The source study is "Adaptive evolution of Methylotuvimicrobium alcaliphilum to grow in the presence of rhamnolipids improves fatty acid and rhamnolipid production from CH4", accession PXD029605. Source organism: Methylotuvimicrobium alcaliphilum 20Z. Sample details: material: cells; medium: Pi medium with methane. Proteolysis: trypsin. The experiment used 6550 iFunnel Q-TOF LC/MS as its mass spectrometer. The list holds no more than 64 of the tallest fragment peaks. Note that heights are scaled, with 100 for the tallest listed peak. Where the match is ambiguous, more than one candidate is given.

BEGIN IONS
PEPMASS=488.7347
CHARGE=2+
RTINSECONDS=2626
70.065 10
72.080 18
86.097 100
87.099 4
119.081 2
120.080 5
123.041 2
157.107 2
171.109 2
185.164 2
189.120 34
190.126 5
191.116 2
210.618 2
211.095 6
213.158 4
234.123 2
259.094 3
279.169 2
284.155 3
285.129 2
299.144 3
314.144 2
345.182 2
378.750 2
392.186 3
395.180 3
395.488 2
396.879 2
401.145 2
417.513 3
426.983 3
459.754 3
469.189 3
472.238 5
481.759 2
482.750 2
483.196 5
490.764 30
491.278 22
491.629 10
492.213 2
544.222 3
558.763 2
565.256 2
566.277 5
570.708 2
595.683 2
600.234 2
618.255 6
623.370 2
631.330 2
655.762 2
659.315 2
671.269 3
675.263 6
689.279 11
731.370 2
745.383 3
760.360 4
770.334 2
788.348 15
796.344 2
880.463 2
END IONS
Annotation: 72.080 (V immonium), 86.097 (L/I immonium), 87.099 (L/I immonium M+1), 185.164 (int VL-28), 213.158 (int VL), 259.094 (b2), 469.189 (b4-18), 600.234 (b5-18), 618.255 (b5), 671.269 (b6-18), 689.279 (b6), 770.334 (b7-18), 788.348 (b7)
Peptide candidates:
* EEDIMAVLG | good, 95%
Modified residues: none; Molecular formula: C41H69N9O16S; Precursor mass error: -3.5 ppm; Cleavages seen: 4 of 8; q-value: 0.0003; Species: Methylotuvimicrobium alcaliphilum; Precursor neutral mass: 975.455 Da; Order not shown by the fragments: D3-M5, L8-G9